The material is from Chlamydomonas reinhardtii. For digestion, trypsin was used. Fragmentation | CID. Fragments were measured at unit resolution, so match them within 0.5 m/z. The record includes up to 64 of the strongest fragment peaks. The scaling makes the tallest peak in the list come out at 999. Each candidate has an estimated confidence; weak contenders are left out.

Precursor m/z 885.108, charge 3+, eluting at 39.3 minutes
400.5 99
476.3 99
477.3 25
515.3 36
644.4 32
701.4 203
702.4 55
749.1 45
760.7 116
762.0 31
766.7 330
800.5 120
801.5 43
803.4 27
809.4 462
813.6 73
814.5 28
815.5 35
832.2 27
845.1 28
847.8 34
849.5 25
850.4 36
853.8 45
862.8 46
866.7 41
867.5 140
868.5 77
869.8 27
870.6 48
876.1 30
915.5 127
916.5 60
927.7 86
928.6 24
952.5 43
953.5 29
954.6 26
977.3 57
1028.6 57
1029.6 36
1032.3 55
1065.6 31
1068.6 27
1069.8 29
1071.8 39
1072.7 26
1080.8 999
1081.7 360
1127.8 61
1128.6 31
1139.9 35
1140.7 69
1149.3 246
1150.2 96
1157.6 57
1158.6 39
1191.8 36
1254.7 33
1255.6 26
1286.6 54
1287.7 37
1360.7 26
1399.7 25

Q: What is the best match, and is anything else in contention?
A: IDKHPNADSLYLEEIDVGEDKPR
Match probability: 99%

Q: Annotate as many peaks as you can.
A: 1080.8 = y(19)^2 | 809.4 = y(21)^3 | 766.7 = y(20)^3 | 1149.3 = y(20)^2 | 701.4 = y(6) | 915.5 = y(8) | 800.5 = y(7) | 760.7 = y(20)-18^3 or y(20)-17^3 | 476.3 = b(4)-18 | 400.5 = y(3) or y(7)^2 | 927.7 = b(16)^2 | 813.6 = b(14)^2 | 916.5 = y(8) 13C | 1028.6 = y(9) | 1157.6 = y(10) | 702.4 = y(6) 13C | 1286.6 = y(11) | 749.1 = b(13)^2 | 801.5 = y(7) 13C | 1158.6 = y(10) 13C | 1287.7 = y(11) 13C | 1191.8 = b(21)^2 | 1029.6 = y(9) 13C | 515.3 = y(4) | 1254.7 = b(11) | 644.4 = y(5) | 1255.6 = b(11) 13C | 1399.7 = y(12)

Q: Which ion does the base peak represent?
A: That's y(19)^2 at m/z 1080.8, in other words the last 19 residues (PNADSLYLEEIDVGEDKPR), charge 2+.